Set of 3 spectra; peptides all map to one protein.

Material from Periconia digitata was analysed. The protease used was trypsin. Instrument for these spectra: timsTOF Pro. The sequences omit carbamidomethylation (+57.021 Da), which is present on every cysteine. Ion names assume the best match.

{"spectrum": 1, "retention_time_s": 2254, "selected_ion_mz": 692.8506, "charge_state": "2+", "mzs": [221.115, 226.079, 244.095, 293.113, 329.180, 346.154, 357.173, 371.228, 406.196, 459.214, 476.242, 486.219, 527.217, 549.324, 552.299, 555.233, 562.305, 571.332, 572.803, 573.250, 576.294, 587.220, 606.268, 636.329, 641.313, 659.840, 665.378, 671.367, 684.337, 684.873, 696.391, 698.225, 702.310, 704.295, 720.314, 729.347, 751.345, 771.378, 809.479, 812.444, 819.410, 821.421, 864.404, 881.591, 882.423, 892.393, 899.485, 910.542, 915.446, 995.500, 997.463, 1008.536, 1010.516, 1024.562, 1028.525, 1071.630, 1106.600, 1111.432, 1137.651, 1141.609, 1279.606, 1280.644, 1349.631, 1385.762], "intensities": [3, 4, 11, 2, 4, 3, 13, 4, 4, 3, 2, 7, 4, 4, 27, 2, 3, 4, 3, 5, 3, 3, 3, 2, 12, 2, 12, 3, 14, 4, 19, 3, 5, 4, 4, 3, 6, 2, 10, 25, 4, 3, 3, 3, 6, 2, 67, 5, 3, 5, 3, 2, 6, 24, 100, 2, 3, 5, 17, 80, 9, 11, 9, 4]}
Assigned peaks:
mz,ion
552.299,y4
665.378,y5 +I
812.444,y6 +F
899.485,y7 +S
1028.525,y8 +E
1141.609,y9 +L
244.095,b2 +NE
357.173,b3 +L
486.219,b4 +E
573.250,b5 +S
720.314,b6 +F
371.228,y3-H2O
1010.516,y8-H2O
562.305,y9-H2O^2
226.079,b2-H2O
555.233,b5-H2O
702.310,b6-H2O
329.180,a3
684.337,precursor-NH3^2
293.113,YE internal
406.196,IYE internal
Possible identities:
  NELESFIYELK, 0.99

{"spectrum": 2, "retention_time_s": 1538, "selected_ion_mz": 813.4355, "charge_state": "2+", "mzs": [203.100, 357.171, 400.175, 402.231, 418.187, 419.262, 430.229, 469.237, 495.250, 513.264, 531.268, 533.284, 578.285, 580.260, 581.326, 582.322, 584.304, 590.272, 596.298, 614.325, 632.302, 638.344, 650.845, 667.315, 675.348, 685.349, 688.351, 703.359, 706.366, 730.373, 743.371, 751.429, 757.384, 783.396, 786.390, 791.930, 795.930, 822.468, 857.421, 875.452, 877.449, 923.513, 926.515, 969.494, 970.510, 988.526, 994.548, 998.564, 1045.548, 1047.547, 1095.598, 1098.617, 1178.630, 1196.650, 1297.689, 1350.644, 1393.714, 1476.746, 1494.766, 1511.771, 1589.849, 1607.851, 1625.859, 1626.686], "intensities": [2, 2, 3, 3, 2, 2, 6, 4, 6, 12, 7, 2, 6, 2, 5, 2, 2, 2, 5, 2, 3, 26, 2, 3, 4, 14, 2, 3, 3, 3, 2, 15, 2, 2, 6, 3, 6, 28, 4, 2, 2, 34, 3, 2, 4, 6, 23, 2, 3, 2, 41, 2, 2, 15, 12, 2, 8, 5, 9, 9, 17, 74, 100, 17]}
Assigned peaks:
mz,ion
581.326,y5
638.344,y6 +G
751.429,y7 +L
822.468,y8 +A
923.513,y9 +T
994.548,y10 +A
1095.598,y11 +T
1196.650,y12 +T
1297.689,y13 +T
706.366,y14^2 +N
430.229,b4
531.268,b5 +T
703.359,b7 +TA
875.452,b9 +TA
988.526,b10 +L
1045.548,b11 +G
1178.630,y12-H2O
1393.714,y14-H2O
1494.766,y15-H2O
513.264,b5-H2O
685.349,b7-H2O
786.390,b8-H2O
857.421,b9-H2O
970.510,b10-H2O
402.231,a4
1625.859,precursor
203.100,TT internal
Possible identities:
  LTNTTTATALGYGITK, 0.99

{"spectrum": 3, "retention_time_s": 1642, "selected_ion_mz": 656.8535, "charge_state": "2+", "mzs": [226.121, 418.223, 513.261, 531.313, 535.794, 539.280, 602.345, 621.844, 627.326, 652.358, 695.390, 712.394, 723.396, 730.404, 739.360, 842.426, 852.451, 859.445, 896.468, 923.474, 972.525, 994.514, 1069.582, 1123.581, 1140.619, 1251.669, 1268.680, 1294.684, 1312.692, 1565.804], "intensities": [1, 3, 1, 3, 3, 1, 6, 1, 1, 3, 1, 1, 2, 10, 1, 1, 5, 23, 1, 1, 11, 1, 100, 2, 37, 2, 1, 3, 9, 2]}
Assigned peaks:
mz,ion
418.223,y4
531.313,y5 +L
602.345,y6 +A
730.404,y7 +Q
859.445,y8 +E
972.525,y9 +I
1069.582,y10 +P
1140.619,y11 +A
712.394,y7-H2O
842.426,y8-NH3
1123.581,y11-NH3
1312.692,precursor
539.280,PIEQA internal
652.358,PIEQAL internal
Possible identities:
  ATAPIEQALAEAK, 0.99

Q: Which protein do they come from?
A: Heat shock protein Hsp88 (PDIGIT_LOCUS334, A0A9W4U1M1).

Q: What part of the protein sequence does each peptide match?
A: LTNTTTATALGYGITK (169-184), ATAPIEQALAEAK (315-327), NELESFIYELK (581-591).

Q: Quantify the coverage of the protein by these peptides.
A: Residues covered: 40; residues in the protein: 716; coverage: 6%.